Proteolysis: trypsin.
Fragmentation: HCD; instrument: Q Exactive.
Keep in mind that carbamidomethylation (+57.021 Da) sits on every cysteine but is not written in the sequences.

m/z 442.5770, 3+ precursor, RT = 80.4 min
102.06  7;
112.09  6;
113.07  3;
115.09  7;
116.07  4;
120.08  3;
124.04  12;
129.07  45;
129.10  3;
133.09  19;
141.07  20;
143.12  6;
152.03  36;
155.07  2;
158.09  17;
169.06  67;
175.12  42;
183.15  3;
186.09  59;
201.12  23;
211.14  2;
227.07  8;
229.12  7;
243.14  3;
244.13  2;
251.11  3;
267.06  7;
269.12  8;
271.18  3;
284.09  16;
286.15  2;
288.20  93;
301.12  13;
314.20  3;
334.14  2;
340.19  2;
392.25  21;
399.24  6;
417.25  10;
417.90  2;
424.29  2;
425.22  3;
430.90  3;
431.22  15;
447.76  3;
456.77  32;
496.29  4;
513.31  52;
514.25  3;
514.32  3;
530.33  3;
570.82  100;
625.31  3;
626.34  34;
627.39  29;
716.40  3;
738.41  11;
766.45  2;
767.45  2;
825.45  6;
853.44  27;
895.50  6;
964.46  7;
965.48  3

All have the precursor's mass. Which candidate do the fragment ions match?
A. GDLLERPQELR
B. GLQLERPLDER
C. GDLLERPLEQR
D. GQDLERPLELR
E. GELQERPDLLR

D - GQDLERPLELR. Matched ions (b and y): 3 for A, 1 for B, 2 for C, 12 for D and 2 for E.

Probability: 99%
Marked peaks:
  570.82 y9(2+)
  288.20 y2
  169.06 b2-NH3
  186.09 b2
  513.31 y8(2+)
  175.12 y1
  626.34 y10-NH3(2+)
  456.77 y7(2+)
  627.39 y5
  201.12 int(DL-CO)
  392.25 y6(2+)
  158.09 a2
  284.09 b3-NH3
  301.12 b3
  417.25 y3
  229.12 int(DL)
  102.06 immonium E
  112.09 immonium R-NH3
  895.50 y7-NH3
  399.24 y3-H2O
  496.29 int(LERP)
  447.76 y7-H2O(2+)
  271.18 y2-NH3
  243.14 int(LE)
  183.15 int(PL-CO)
  314.20 y5(2+)
  530.33 y4
  211.14 int(PL)
  340.19 int(PLE)
  286.15 int(ER)